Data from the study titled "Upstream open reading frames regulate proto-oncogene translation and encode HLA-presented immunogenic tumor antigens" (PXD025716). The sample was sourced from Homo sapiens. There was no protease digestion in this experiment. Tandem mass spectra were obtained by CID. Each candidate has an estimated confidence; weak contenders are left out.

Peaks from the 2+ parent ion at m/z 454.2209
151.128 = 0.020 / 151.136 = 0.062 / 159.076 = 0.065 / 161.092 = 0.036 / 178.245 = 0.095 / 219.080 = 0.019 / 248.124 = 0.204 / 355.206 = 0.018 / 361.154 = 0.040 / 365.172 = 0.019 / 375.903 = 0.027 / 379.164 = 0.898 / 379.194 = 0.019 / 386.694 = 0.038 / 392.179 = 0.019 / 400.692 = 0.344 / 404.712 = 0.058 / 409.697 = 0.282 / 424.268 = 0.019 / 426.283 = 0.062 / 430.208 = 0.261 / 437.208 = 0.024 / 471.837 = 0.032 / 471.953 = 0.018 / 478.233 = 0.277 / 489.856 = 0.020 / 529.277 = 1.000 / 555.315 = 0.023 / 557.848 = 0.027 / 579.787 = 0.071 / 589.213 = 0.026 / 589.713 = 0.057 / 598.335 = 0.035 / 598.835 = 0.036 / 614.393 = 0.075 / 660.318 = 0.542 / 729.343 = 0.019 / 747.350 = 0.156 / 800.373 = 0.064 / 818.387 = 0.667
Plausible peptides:
#1 APNFVMSAA | 0.99
Modified residues: none | Chemical formula: C40H62N10O12S | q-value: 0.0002 | Source protein: Neutrophil elastase (ELANE, P08246) | Species: Homo sapiens | Residues the ladder does not order: A1-F4
Interpreted peaks: y2+ +AA (161.092) | y3+ +S (248.124) | y4+ +M (379.164) | y5+ +V (478.233) | b4+ (430.208) | b5+ +V (529.277) | b6+ +M (660.318) | b7+ +S (747.350) | b8+ +A (818.387) | y4-H2O+ (361.154) | b7-H2O+ (729.343) | b8-H2O+ (800.373) | int(SA) (159.076) | int(MS) (219.080)